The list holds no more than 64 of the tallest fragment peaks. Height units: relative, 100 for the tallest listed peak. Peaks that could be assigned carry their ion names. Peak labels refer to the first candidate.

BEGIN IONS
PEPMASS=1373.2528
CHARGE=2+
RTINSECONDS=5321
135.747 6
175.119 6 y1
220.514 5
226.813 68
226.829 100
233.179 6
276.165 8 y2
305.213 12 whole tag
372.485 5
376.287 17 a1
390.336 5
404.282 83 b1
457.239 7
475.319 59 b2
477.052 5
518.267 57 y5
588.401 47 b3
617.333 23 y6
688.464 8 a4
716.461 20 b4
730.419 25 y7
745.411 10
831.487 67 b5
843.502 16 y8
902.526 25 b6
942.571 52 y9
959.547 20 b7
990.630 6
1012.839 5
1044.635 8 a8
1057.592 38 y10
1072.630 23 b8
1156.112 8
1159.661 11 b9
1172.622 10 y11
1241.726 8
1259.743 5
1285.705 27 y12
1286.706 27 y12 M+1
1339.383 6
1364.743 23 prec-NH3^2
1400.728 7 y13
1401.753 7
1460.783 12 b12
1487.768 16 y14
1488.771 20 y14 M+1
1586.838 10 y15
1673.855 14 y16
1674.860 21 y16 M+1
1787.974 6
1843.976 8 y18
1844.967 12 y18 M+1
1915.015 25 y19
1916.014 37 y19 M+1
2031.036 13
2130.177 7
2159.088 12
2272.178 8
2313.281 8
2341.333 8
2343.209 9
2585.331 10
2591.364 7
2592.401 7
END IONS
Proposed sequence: (tmtpro)-VALQDAGLSVSDIDDVILVGGQTR (confident, 99%)
Elemental formula: C112[13C]7H202N30[15N]2O41
Calculated mass: 2744.4881 Da
Cleavages seen: 21 of 23
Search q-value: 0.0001

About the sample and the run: Enzymatic digestion was performed using trypsin. The experiment used Orbitrap Fusion Lumos as its mass spectrometer.